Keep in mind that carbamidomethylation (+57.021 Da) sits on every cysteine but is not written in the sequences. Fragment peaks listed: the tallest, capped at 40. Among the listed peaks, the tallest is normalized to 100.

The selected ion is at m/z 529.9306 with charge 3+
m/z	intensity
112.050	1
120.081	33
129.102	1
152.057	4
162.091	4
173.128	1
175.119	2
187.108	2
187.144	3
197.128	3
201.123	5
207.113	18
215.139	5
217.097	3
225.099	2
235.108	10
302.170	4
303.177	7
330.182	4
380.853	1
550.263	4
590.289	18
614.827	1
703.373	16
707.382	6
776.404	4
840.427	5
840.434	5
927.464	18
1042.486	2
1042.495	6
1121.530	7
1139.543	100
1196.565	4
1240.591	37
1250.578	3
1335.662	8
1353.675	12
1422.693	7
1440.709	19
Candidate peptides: {"FSLTPDSHLSAEQR": "99%"}
Molecular formula: C68H106N20O24; Calculated monoisotopic mass: 1586.7689 Da; Share of listed intensity explained: 90%; Backbone bonds with an ion: 11 of 13; Taxon: Exaiptasia diaphana; Neutral mass: 1586.770 Da; Residues whose order the peaks leave open: S10-E12
Assignments: y1 at 175.12, y2 at 303.18, y5 at 590.29, y6 at 703.37, y7 at 840.43, y8 at 927.46, y9 at 1042.50, y10 at 1139.54, y11 at 1240.59, y12 at 1353.68, y13 at 1440.71, b2 at 235.11, y10-H2O at 1121.53, y12-H2O at 1335.66, y13-H2O at 1422.69, b2-H2O at 217.10, b3-H2O at 330.18, a2 at 207.11, int(SL-CO) at 173.13, int(LT-CO) at 187.14, int(LT-H2O) at 197.13, int(SL) at 201.12, int(LT) at 215.14, int(SH) at 225.10, int(SLT) at 302.17, int(PDSHL) at 550.26, imm. F at 120.08

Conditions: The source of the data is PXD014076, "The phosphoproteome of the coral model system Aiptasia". Origin (species): Exaiptasia diaphana. Proteolysis was carried out with trypsin. Note that fragments of known charge are reported as if singly charged.